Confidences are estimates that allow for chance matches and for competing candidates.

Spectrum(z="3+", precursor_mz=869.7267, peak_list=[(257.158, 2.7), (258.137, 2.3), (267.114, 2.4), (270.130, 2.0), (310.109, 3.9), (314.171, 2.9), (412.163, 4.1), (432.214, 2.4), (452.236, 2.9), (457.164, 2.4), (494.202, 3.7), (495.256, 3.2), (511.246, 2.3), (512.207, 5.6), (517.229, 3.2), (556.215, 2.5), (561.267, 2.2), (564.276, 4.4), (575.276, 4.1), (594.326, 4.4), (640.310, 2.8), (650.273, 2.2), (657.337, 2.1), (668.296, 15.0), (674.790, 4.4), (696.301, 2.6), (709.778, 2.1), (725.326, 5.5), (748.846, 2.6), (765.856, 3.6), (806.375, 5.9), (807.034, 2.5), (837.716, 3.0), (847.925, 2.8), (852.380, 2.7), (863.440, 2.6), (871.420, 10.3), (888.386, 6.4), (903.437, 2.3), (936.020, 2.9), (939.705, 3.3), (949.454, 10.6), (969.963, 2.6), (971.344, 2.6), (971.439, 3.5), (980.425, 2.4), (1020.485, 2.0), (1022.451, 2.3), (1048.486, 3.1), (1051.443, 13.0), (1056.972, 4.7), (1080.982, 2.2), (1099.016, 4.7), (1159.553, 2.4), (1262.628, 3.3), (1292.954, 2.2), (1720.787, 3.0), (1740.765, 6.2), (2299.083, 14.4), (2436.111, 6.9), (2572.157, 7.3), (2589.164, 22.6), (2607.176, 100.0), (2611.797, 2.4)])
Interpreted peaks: 495.26 = y4; 594.33 = y5; 949.45 = y8; 1020.49 = y9; 575.28 = y10 2+; 1262.63 = y11; 1048.49 = y18 2+; 1099.02 = y19 2+; 310.11 = b3; 512.21 = b5; 668.30 = b7; 725.33 = b8; 888.39 = b9; 1051.44 = b10; 1056.97 = b19 2+; 494.20 = b5-H2O; 517.23 = b10-H2O 2+; 640.31 = a7; 2607.18 = prec; 314.17 = internal IEA
Possible peptides: {"GDHTTGVGYYMYIEASHMVYGQK": "99%"}
Modified residues: none; Chemical formula: C116H167N29O36S2; Theoretical neutral mass: 2606.1570 Da; Precursor mass error: +0.5 ppm; Intensity explained: 54%; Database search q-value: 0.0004; Order not shown by the fragments: G1-H3, G6-V7, M11-Y12, S16-M18, Y20-K23

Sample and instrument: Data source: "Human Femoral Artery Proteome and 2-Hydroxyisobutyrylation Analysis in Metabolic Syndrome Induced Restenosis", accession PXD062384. Source species: Homo sapiens. Tissue ground in liquid nitrogen, lysed in Triton X-100 buffer with protease inhibitors, acetone precipitated, trypsin digested, reduced and alkylated, desalted on Strata X SPE; Khib peptide enrichment for the modification analysis; timsTOF Pro LC-MS/MS. The sample was digested using trypsin. Which instrument? timsTOF Pro. The software merged each recognised isotope cluster into one peak at charge 1.